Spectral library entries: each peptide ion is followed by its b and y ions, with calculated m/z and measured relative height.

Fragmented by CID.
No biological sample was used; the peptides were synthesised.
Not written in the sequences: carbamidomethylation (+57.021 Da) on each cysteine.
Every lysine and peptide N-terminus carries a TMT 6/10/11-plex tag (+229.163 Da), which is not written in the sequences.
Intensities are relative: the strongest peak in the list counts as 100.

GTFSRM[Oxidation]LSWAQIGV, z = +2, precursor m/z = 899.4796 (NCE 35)
535.308; 2 "b3" | 563.300; 1 "b8 2+" | 622.340; 1 "b4" | 656.339; 6 "b9 2+" | 673.367; 2 "y6"
691.858; 20 "b10 2+" | 756.387; 100 "y13 2+" | 760.399; 1 "y7" | 778.441; 4 "b5" | 812.429; 88 "b12 2+"
840.940; 26 "b13 2+" | 925.476; 2 "b6" | 1038.560; 5 "b7" | 1125.592; 3 "b8" | 1263.651; 1 "y11"
1311.672; 5 "b9" | 1382.709; 8 "b10" | 1510.767; 3 "b11" | 1511.767; 2 "y13"

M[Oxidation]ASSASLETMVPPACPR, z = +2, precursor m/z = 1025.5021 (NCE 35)
600.292; 4 "y5" | 697.345; 100 "y6" | 780.376; 4 "b6" | 796.413; 12 "y7" | 837.403; 8 "y16 2+"
893.460; 8 "b7" | 927.454; 8 "y8" | 1028.502; 4 "y9" | 1123.550; 4 "b9" | 1157.544; 12 "y10"
1254.591; 12 "b10" | 1270.628; 4 "y11" | 1353.659; 38 "b11" | 1357.660; 8 "y12" | 1428.697; 4 "y13"
1515.729; 4 "y14" | 1602.761; 4 "y15" | 1673.799; 8 "y16"

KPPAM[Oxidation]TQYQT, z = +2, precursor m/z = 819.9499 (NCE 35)
411.187; 1 "y3" | 500.307; 2 "b5 2+" | 550.831; 5 "b6 2+" | 587.428; 97 "b1" | 614.860; 29 "b7 2+"
640.294; 2 "y5" | 684.481; 2 "b2" | 696.391; 44 "b8 2+" | 760.421; 100 "b9 2+" | 781.534; 2 "b3"
852.571; 4 "b4" | 955.419; 2 "y8" | 999.606; 5 "b5" | 1052.472; 66 "y9" | 1100.654; 3 "b6"
1228.712; 5 "b7" | 1391.776; 6 "b8"

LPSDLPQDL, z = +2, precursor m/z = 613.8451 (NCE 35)
247.129; 3 "y2" | 343.254; 12 "b1" | 472.240; 74 "y4" | 527.339; 2 "b3" | 585.324; 18 "y5"
642.366; 3 "b4" | 700.351; 1 "y6" | 755.450; 100 "b5" | 884.436; 7 "y8" | 980.561; 7 "b7"
1095.588; 3 "b8"